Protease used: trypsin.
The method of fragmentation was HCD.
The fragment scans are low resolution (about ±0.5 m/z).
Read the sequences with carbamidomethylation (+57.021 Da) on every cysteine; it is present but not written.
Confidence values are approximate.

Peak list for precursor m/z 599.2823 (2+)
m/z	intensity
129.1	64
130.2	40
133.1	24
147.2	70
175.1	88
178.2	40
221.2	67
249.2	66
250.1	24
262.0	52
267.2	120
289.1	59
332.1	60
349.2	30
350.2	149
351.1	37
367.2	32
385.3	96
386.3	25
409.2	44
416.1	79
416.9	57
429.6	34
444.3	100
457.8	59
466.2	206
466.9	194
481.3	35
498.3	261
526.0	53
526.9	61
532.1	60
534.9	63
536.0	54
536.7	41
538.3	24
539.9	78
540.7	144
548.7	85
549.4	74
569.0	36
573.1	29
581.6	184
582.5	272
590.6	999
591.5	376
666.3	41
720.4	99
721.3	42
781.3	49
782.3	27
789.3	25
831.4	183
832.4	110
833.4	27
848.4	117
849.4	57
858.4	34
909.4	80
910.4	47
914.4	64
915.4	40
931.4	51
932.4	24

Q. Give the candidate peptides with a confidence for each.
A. CQKDKEFDK
Probability correct: 99%

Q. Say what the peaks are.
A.
129.1: y1-H2O
133.1: a1
147.2: y1
262.0: y2
289.1: b2
409.2: y3
538.3: y4
590.6: precursor-H2O^2
666.3: y5
781.3: y6
782.3: y6 iso1
789.3: b6
909.4: y7
910.4: y7 iso1